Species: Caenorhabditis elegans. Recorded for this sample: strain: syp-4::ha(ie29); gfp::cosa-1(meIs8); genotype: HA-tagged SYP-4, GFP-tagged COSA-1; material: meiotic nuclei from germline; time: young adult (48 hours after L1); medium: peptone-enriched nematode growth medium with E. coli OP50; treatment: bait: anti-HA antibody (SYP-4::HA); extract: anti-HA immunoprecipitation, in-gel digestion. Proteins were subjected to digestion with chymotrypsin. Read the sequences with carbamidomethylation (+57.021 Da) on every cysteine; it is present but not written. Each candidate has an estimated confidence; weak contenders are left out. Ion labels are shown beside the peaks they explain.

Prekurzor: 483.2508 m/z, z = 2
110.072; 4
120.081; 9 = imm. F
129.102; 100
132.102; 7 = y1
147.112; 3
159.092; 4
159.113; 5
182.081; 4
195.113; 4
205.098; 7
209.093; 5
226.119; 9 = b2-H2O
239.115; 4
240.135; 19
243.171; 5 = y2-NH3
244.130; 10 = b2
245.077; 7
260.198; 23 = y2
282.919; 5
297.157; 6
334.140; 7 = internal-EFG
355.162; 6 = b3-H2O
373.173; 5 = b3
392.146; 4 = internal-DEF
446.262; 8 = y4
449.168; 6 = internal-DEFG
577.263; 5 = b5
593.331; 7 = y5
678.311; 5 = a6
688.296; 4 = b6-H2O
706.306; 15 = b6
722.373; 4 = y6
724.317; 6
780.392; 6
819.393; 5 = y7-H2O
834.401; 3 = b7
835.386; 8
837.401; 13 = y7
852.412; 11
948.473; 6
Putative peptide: KDEFGEKL - 99%
Mods: none
Molecular formula: C43H68N10O15
Calculated mass: 964.4866 Da
Intensity explained: 43%
Backbone bonds with an ion: 7 of 7
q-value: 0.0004
Organism: Caenorhabditis elegans
Observed mass: 964.487 Da